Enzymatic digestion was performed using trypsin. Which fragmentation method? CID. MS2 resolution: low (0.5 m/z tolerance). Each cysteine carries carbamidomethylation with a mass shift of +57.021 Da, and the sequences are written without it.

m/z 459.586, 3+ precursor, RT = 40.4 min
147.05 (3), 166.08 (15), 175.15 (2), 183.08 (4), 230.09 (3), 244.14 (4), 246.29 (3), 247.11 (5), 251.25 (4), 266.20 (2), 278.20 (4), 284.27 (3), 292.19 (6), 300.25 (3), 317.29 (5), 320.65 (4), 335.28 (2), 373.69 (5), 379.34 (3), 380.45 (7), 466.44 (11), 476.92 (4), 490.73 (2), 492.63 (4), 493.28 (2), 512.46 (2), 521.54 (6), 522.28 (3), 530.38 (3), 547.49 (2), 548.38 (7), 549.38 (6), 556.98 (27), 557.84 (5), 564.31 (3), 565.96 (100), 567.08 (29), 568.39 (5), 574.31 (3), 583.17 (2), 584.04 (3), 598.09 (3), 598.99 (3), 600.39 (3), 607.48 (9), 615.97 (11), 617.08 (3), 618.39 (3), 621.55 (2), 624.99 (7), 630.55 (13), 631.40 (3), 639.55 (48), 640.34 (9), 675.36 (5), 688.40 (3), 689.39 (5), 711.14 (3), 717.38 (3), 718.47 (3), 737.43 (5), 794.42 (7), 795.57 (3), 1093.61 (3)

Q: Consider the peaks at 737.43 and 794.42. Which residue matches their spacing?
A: The interval measures 56.99 and matches glycine (G), residue mass 57.02.

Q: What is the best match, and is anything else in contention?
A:
1. VM[Oxidation]AQHGGLGIIHK (prob. 0.99)

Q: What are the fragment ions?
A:
- 147.05: y1
- 737.43: y7
- 794.42: y8
- 466.44: y9²⁺
- 530.38: y10²⁺
- 565.96: y11²⁺
- 639.55: y12²⁺
- 247.11: b2
- 583.17: b5
- 320.65: b6²⁺
- 490.73: b10²⁺
- 1093.61: b11
- 615.97: b12²⁺
- 493.28: y4-NH3
- 556.98: y11-H2O²⁺
- 795.57: y8+i

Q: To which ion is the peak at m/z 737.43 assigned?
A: The ion observed at m/z 737.43 is y7. It represents the last 7 residues (GLGIIHK), charge 1+.

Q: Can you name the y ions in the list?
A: y1, y7, y8, y9, y10, y11 and y12.

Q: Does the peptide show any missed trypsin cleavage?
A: Missed sites: 0.

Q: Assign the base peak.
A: At m/z 565.96 the ion is y11²⁺, which denotes the last 11 residues (AQHGGLGIIHK), charge 2+.